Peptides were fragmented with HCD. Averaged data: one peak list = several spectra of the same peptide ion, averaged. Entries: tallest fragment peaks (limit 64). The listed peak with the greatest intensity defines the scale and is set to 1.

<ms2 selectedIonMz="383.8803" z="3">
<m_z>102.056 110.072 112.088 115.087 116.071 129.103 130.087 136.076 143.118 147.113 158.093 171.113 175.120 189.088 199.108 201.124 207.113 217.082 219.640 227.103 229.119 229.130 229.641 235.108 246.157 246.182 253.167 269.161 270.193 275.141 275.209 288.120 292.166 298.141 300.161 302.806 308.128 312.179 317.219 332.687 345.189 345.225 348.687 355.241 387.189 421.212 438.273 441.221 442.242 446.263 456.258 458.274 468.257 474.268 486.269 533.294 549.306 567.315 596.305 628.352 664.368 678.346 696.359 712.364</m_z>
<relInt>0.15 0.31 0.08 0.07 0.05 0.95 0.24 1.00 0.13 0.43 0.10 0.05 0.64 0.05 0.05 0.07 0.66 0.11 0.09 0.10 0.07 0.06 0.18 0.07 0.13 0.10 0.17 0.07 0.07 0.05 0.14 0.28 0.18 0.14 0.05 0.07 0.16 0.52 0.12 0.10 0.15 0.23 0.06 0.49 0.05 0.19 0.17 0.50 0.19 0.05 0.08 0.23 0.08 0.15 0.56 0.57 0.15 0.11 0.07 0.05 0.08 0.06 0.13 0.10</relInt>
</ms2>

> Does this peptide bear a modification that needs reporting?
No.

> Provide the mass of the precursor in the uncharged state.
Applying (m/z − 1.00728) × 3 yields 1148.619 Da.

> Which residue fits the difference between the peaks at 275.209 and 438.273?
A residue mass of 163.063, that of tyrosine (Y), matches the observed gap of 163.064.

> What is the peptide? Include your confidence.
LRDTPEYKK, 0.99

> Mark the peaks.
102.06 (immonium E), 112.09 (immonium R-NH3), 129.10 (y1-H2O), 130.09 (y1-NH3), 136.08 (immonium Y), 147.11 (y1), 219.64 (y3++), 253.17 (b2-NH3), 270.19 (b2), 275.21 (y2), 292.17 (b5++), 332.69 (y5++), 421.21 (int. EYK), 438.27 (y3), 458.27 (a4), 468.26 (b4-H2O), 486.27 (b4), 549.31 (y4-H2O), 567.32 (y4), 664.37 (y5), 712.36 (b6)

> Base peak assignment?
For m/z 136.076, the assignment is immonium Y: the immonium ion of tyrosine.

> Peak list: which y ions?
y1, y2, y3, y4 and y5.

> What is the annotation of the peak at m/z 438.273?
The ion y3 accounts for m/z 438.273: the last 3 residues (YKK), charge 1+.

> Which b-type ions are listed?
b2, b4, b5 and b6.